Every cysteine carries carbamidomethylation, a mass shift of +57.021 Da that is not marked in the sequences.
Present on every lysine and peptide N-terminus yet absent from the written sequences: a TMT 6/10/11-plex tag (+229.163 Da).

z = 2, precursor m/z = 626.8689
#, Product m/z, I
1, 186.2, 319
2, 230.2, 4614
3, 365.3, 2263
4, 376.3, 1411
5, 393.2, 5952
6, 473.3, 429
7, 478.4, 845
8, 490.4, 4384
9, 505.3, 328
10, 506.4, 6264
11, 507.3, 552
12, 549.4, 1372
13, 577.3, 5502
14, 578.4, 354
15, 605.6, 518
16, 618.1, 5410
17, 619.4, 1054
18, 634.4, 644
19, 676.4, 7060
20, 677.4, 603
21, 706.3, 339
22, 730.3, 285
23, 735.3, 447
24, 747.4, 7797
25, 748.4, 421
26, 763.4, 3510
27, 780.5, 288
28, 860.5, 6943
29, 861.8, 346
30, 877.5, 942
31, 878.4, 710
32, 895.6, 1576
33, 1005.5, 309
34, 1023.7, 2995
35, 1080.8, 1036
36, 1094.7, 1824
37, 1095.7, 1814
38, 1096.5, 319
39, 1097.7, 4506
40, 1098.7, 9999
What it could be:
1) YLAGENK, probability 99%
Mods: only the fixed ones | Monoisotopic mass: 1251.7229 Da | Precursor mass error: +0.3 ppm | Cleavages seen: 6 of 6 | Protein: 60S ribosomal protein RL27 (PAPYR_1098, A0ABQ8UVH3) | Position in protein: 120-126 | Organism: Paratrimastix pyriformis | Neutral mass: 1251.723 Da
Matched peaks: 747.4 = y5 | 676.4 = y4 | 860.5 = y6 | 506.4 = b2 | 393.2 = b1 | 577.3 = b3 | 618.1 = p-H2O^2 | 490.4 = y2 | 763.4 = b5 | 365.3 = a1 | 376.3 = y1 | 549.4 = a3 | 619.4 = y3 | 877.5 = b6 | 478.4 = a2 | 634.4 = b4 | 677.4 = y4 13C | 507.3 = b2 13C | 473.3 = y2-NH3 | 748.4 = y5 13C | 578.4 = b3 13C

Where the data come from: Sample organism: Paratrimastix pyriformis. Experimental condition: material: cells; tmt channels: differential centrifugation subcellular fractions (LOPIT). Proteolysis: trypsin. Spectra were recorded on Orbitrap Fusion using CID fragmentation. The fragment scans are low resolution (about ±0.5 m/z).